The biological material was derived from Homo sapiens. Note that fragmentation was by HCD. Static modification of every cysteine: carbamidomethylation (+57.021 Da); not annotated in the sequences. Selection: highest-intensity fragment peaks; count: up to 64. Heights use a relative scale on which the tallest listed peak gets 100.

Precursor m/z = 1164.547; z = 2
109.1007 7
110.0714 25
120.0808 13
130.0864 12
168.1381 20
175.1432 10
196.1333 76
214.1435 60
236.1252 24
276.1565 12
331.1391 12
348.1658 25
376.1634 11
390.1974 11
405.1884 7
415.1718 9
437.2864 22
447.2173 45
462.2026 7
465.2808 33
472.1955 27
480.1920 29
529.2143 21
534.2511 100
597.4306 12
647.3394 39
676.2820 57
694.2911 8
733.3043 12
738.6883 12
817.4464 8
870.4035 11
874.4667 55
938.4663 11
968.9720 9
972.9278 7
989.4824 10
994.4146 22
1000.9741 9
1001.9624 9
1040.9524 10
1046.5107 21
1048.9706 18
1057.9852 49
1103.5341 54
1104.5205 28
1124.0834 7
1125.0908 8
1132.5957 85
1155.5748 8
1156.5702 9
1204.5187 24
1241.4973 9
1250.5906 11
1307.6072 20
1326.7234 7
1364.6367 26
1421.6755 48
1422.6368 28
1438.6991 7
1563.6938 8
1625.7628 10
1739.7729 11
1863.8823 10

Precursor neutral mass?
First m/z − 1.00728, then × 2: 2327.079 Da.

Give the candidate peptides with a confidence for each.
GGFGGGVGGGFGGGFGGGDGGLLSGNEK
Match confidence: very likely, 90%

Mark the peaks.
276.16,y2
390.20,y3
447.22,y4
534.25,y5
647.34,y6
817.45,y8
874.47,y9
989.48,y10
1046.51,y11
1103.53,y12
1307.61,y14
1364.64,y15
1421.68,y16
1625.76,y18
1739.77,y20
870.40,y20++
376.16,b5
130.09,y1-NH3
415.17,b6-H2O
348.17,a5
120.08,imm(F)

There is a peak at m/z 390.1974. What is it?
Peak at m/z 390.1974, assigned y3: the last 3 residues (NEK), charge 1+.